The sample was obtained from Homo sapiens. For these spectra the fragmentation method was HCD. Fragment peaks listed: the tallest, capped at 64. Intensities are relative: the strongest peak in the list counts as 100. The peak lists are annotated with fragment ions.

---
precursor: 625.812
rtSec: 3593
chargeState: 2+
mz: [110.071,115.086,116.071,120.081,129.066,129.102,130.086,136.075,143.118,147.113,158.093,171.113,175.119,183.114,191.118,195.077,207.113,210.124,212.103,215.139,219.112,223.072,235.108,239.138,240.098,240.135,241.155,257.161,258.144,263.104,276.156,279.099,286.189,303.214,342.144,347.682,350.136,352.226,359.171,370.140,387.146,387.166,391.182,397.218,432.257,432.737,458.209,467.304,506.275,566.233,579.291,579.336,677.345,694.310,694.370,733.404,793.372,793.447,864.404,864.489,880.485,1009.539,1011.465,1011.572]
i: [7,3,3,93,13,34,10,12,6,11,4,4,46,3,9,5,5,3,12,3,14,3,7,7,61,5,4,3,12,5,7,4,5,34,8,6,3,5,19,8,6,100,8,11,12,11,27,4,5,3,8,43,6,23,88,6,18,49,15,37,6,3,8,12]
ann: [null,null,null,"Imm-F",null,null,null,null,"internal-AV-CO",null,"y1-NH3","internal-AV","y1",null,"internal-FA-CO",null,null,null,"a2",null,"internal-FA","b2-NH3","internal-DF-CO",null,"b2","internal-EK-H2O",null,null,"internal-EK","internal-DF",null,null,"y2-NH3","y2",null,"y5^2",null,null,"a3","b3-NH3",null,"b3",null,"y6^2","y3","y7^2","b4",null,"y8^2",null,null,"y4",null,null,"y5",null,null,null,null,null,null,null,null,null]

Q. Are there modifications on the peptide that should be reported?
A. Yes, the peptide has cyclisation to pyroglutamate on the N-terminus.

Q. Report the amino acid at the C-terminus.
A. Arginine (R).

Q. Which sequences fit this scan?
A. (pyro)-QQFAVDFEKR (99%)

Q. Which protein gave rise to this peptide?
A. Dynamin-3 (DNM3, Q9UQ16), residues 334 to 343 (shared; other genes: 1).

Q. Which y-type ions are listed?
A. y1, y2, y3, y4, y5, y6, y7 and y8.